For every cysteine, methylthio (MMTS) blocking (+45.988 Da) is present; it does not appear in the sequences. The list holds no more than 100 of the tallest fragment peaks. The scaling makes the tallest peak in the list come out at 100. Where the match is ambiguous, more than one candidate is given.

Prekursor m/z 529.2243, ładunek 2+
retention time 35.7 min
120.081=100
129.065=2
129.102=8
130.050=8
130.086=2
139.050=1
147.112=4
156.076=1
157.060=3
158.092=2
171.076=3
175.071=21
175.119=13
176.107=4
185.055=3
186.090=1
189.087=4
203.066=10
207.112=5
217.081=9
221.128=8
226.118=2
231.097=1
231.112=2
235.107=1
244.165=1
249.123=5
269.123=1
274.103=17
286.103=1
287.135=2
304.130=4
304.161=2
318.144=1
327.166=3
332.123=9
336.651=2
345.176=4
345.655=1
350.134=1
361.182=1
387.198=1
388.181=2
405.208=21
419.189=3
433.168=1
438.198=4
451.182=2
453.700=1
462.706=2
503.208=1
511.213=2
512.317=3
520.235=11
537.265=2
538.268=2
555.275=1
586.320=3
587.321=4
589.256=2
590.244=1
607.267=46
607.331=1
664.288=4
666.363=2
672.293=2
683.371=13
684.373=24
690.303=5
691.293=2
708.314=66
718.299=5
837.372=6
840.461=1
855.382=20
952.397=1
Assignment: DSFTSDTER
Chance of being right: 99%
Modifications: none
Intensity explained: 73%
Ion assignments:
- y1+, 175.119
- y2+, 304.161
- y3+, 405.208
- y4+, 520.235
- y5+, 607.267
- y6+, 708.314
- y7+, 855.382
- b2+, 203.066
- b3+, 350.134
- b4+, 451.182
- y1-NH3+, 158.092
- y2-NH3+, 287.135
- y3-H2O+, 387.198
- y3-NH3+, 388.181
- y4-NH3+, 503.208
- y5-H2O+, 589.256
- y5-NH3+, 590.244
- y6-H2O+, 690.303
- y6-NH3+, 691.293
- y6-H2O++, 345.655
- y7-H2O+, 837.372
- y7-H2O++, 419.189
- y8-H2O++, 462.706
- b2-H2O+, 185.055
- b3-H2O+, 332.123
- b4-H2O+, 433.168
- a2+, 175.071
- internal-TS-H2O, 171.076
- internal-TS, 189.087
- internal-SF-CO, 207.112
- internal-DT, 217.081
- internal-FT-CO, 221.128
- internal-TE, 231.097
- internal-FT-H2O, 231.112
- internal-SF, 235.107
- internal-FT, 249.123
- Imm-F, 120.081

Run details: Species sampled: Marchantia polymorpha. Peptides were produced with trypsin as the protease. The instrument in this experiment was Orbitrap Exploris 480; ions were fragmented by HCD.